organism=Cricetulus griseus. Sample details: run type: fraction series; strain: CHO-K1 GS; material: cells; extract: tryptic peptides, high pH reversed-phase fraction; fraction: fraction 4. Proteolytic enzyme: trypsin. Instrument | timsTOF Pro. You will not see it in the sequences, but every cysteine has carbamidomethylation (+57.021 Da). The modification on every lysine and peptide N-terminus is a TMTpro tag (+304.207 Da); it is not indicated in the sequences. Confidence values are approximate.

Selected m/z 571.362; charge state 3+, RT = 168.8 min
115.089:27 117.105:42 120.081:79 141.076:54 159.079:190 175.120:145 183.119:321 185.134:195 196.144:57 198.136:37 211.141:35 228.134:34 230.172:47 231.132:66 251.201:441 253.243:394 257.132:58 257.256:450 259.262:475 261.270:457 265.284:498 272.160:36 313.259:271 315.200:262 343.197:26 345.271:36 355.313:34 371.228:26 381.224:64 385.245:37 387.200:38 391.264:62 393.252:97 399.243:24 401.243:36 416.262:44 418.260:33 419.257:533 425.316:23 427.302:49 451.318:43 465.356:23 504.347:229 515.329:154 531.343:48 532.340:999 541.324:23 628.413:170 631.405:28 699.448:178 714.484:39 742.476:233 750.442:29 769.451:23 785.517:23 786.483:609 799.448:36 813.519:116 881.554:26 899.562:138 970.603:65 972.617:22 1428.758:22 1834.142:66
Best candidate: NLPLALSALVQLR
How sure: very strong
Mods: only the fixed ones | Molecular formula: C72[13C]7H139N19[15N]2O20 | Calculated monoisotopic mass: 1711.0681 Da | Matched intensity: 43% | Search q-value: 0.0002
Fragment ions: 175.12 -> y1+, 416.26 -> y3+, 515.33 -> y4+, 628.41 -> y5+, 699.45 -> y6+, 786.48 -> y7+, 899.56 -> y8+, 970.60 -> y9+, 419.26 -> b1+, 532.34 -> b2+, 742.48 -> b4+, 813.52 -> b5+, 769.45 -> y7-NH3+, 881.55 -> y8-H2O+, 391.26 -> a1+, 504.35 -> a2+, 714.48 -> a4+, 785.52 -> a5+, 228.13 -> VQ internal, 272.16 -> ALS internal, 343.20 -> ALSA internal, 371.23 -> SALV internal, 385.25 -> LALS internal